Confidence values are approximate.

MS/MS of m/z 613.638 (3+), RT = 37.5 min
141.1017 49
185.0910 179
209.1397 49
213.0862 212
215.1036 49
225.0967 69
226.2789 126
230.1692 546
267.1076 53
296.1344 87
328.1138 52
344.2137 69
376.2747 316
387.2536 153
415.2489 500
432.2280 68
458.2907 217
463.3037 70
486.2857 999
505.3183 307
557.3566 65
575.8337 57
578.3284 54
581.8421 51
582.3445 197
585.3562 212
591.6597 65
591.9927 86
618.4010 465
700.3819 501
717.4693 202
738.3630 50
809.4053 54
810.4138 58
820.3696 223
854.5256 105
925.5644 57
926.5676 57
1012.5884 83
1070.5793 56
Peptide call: [TMT6plex]-SDLC[Carbamidomethyl]DIPAC[Carbamidomethyl]DSK[TMT6plex], 0.90
Mods: a TMT 6/10/11-plex tag on the N-terminus, carbamidomethylation on C4, carbamidomethylation on C9 and a TMT 6/10/11-plex tag on K12 | Formula: C70[13C]8H129N17[15N]2O27S2 | Explained intensity: 20% | Backbone bonds with an ion: 7 of 11 | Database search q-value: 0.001 | Protein: Inactive tyrosine-protein kinase transmembrane receptor ROR1 (ROR1, Q01973) | Organism: Homo sapiens
Matched peaks: y1+ = 376.2747, y2+ = 463.3037, y3+ = 578.3284, y4+ = 738.3630, y5+ = 809.4053, b2+ = 432.2280, b5+ = 820.3696, whole tag = 230.1692

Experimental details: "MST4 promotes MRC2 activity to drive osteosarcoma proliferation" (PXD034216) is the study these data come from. The specimen is from Homo sapiens. Sample details: strain: SaOS-2; material: osteosarcoma cells; tmt mix: MST4 overexpression and empty vector control, three replicates each. Protein digestion was performed with trypsin. MS instrument: Orbitrap Fusion | fragmentation: HCD.